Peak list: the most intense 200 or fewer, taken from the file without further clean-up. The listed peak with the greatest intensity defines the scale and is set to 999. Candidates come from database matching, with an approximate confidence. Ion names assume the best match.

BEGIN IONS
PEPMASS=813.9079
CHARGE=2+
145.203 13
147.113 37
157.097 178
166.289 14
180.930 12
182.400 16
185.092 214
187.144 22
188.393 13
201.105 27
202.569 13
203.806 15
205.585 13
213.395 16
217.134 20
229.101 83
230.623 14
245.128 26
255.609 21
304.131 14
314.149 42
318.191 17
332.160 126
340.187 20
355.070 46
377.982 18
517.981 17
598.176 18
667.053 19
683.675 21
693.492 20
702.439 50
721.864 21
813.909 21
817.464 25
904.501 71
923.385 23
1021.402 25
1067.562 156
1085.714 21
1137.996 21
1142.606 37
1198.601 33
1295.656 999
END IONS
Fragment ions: {"147.113": "y1 +K", "702.439": "y6", "817.464": "y7 +D", "904.501": "y8 +S", "1067.562": "y9 +Y", "1198.601": "y10 +M", "1295.656": "y11 +P", "721.864": "y12(2+) +F", "185.092": "b2 +SP", "332.160": "b3 +F", "314.149": "b3-H2O", "157.097": "a2", "813.909": "p(2+)", "201.105": "int PM-CO", "217.134": "int PF-CO", "229.101": "int PM", "245.128": "int PF"}
Top hit: SPFPMYSDTVELIK
P(correct): 99%
Modified residues: none; Chemical formula: C75H115N15O23S; Intensity explained: 80%; Bond coverage: 8 of 13; Protein match: AF4/FMR2 family member 4 (Aff4, Q9ESC8); Residues whose order the peaks leave open: S1-P2, T9-I13

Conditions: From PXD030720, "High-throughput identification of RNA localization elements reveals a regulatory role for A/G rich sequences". Derived from Mus musculus. Digestion: trypsin. Analysis was carried out on Q Exactive HF. Peaks come from MaxQuant's processed lists, in which most multiply charged fragments are given as 1+.